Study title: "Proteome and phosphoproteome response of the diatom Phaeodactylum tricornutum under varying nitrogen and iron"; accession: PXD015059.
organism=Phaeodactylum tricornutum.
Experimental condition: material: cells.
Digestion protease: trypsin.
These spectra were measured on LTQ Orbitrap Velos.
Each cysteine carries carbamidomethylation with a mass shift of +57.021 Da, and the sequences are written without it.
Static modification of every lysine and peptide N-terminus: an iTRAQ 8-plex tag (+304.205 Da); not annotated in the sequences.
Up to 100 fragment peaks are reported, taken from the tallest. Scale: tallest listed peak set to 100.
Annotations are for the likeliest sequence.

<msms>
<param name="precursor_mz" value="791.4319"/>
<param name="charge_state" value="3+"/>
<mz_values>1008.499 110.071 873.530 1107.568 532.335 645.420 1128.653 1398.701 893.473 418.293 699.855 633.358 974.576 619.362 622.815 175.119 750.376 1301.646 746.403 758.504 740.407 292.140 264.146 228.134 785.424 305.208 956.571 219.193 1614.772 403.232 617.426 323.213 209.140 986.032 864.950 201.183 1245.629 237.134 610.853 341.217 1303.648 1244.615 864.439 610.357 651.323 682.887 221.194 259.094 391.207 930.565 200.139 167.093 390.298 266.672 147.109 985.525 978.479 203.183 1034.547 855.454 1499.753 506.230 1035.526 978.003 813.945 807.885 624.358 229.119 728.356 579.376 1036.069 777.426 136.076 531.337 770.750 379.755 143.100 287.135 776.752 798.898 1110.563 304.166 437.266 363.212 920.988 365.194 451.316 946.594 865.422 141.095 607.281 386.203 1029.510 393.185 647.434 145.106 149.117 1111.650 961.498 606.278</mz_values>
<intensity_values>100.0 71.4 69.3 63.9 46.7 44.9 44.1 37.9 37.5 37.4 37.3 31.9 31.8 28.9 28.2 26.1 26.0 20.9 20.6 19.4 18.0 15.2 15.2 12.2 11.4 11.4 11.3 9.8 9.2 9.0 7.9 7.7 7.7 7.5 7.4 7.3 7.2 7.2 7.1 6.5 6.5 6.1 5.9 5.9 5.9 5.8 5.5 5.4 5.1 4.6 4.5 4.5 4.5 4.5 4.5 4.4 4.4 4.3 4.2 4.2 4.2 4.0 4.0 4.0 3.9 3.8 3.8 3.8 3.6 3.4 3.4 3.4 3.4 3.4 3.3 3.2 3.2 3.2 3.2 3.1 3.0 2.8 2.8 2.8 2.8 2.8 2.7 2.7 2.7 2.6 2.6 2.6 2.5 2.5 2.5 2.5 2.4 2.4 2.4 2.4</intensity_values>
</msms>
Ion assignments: 1008.499 -> y8; 110.071 -> imm H; 873.530 -> b5; 1107.568 -> y9; 532.335 -> b2; 645.420 -> b3; 1128.653 -> b8; 1398.701 -> y12; 893.473 -> y7; 418.293 -> b1; 699.855 -> y12^2+; 633.358 -> b9^2+; 974.576 -> b6; 622.815 -> y10^2+; 175.119 -> y1; 750.376 -> y13^2+; 1301.646 -> y11; 746.403 -> y6; 758.504 -> b4; 740.407 -> b11^2+; 292.140 -> int(PGH); 228.134 -> int(NI); 785.424 -> parent-18^3+; 956.571 -> b6-18; 1614.772 -> y14; 403.232 -> y3; 617.426 -> a3; 209.140 -> int(HV-28); 986.032 -> b15^2+ isotope; 1245.629 -> y10 isotope; 237.134 -> int(HV); 341.217 -> int(NII); 1244.615 -> y10; 864.439 -> y15^2+; 651.323 -> y11^2+; 682.887 -> b10^2+; 391.207 -> int(PGHV); 200.139 -> int(NI-28); 390.298 -> a1; 985.525 -> b15^2+; 855.454 -> b13-18^2+; 1499.753 -> y13; 978.003 -> y17^2+; 813.945 -> b12^2+; 807.885 -> y14^2+; 624.358 -> b9-18^2+; 229.119 -> int(ID); 287.135 -> y2-17; 798.898 -> y14-18^2+; 304.166 -> y2; 920.988 -> y16^2+; 365.194 -> y6-17^2+; 386.203 -> y3-17; 393.185 -> int(TPGH)
Peptide call: INIIDTPGHVDFTLEVER (90%) / INIIDTPGHVDFTIEVER (10%)
I/L variants: identical fragment masses.
Modifications: only the fixed ones | Formula: C99[13C]7H170N27[15N]O33 | Calculated monoisotopic mass: 2371.2690 Da | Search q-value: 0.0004